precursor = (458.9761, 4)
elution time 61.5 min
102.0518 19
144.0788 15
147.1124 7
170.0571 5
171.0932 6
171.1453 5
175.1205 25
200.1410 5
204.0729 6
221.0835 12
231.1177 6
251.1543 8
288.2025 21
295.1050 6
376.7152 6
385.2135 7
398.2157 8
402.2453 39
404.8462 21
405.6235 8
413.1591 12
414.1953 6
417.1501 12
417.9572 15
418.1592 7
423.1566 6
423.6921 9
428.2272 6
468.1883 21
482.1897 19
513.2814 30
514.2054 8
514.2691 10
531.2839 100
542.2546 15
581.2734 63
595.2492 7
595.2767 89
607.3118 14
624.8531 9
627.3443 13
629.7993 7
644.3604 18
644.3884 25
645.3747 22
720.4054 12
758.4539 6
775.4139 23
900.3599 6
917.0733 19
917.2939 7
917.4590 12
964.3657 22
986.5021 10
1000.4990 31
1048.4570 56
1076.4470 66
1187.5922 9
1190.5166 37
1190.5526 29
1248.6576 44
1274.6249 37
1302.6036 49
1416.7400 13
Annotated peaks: -
Rank 1: not identified

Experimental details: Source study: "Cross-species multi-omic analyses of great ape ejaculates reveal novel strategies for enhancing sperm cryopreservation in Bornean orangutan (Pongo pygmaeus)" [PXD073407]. Organisms in this study: Pan troglodytes and Pongo pygmaeus. Experimental condition: material: sperm cells. The protease used was trypsin. The experiment used Orbitrap Fusion as its mass spectrometer.